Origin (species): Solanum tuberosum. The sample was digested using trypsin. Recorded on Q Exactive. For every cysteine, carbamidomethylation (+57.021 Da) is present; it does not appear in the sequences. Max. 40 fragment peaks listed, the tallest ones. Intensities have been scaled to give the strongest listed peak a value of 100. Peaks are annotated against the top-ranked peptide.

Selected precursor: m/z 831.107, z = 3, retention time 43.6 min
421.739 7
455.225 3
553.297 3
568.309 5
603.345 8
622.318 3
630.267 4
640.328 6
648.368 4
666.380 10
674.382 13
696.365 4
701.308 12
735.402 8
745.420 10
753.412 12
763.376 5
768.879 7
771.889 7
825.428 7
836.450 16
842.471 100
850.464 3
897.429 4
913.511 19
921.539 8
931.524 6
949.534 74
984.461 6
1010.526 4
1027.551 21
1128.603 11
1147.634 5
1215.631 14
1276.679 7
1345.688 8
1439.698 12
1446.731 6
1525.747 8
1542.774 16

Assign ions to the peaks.
y6 at 603.345 | y7 +A at 674.382 | y8 +A at 745.420 | y9 +P at 842.471 | y9++ at 421.739 | y10 +A at 913.511 | y11 +N at 1027.551 | y12 +T at 1128.603 | y13 +S at 1215.631 | y16 +PTE at 1542.774 | y16++ at 771.889 | b7 at 666.380 | b8 +S at 753.412 | b9 +P at 850.464 | b10 +V at 949.534 | b12 +PT at 1147.634 | b13 +E at 1276.679 | y11-NH3 at 1010.526 | y16-NH3 at 1525.747 | y16-NH3++ at 763.376 | b7-H2O at 648.368 | b8-H2O at 735.402 | b10-H2O at 931.524 | b14-H2O at 1345.688 | a10 at 921.539 | precursor-NH3+++ at 825.428 | internal-PAAGSA at 455.225 | internal-PPTASV at 553.297

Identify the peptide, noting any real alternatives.
1) LPPTASVSPVPTESTNAPAAGSAIQK, 98%

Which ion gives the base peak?
Ion: y9. m/z: 842.471. Corresponds to the last 9 residues (PAAGSAIQK), charge 1+.